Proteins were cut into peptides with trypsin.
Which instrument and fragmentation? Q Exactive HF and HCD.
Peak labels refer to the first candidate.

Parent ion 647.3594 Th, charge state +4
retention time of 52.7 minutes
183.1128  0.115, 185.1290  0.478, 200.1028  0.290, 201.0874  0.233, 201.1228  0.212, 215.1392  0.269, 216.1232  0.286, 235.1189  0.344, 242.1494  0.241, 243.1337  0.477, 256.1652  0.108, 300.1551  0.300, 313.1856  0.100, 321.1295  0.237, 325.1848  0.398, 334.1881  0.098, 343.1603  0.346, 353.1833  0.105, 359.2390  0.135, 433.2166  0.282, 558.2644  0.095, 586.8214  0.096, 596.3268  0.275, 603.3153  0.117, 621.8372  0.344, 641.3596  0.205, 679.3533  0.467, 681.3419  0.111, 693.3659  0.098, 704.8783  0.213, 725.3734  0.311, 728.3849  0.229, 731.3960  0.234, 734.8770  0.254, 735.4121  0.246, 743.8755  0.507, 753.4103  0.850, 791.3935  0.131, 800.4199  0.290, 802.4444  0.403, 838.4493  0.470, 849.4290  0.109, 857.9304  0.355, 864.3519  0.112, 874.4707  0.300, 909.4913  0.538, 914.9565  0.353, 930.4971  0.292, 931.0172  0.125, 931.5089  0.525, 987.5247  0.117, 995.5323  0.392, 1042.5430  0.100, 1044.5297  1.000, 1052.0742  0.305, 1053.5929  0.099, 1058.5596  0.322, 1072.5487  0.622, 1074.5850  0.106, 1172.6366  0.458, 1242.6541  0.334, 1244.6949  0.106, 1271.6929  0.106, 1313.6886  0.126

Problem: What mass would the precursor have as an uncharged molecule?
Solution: It comes to 2585.408 Da, via (m/z − 1.00728) × 4.

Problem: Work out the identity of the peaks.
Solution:
- 185.1290: b2
- 256.1652: b3
- 300.1551: internal AEV
- 334.1881: internal PHV
- 586.8214: y11(2+)
- 704.8783: y13(2+)
- 753.4103: y14(2+)
- 791.3935: y7
- 874.4707: y16(2+)
- 931.0172: y17(2+)
- 995.5323: y18(2+)
- 1044.5297: y10
- 1052.0742: y19(2+)
- 1172.6366: y11
- 1271.6929: y12

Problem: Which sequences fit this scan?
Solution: {"LAAEVLEIIEPHVKPGVTTGELDR": 0.99}

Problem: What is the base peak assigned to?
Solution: The signal at m/z 1044.5297 is annotated y10: the last 10 residues (PGVTTGELDR), charge 1+.

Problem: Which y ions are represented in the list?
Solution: y7, y10, y11, y12, y13, y14, y16, y17, y18 and y19.

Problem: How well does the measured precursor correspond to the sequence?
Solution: Error in ppm: +0.8 (calculated m/z 647.3589).

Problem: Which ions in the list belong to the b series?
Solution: b2 and b3.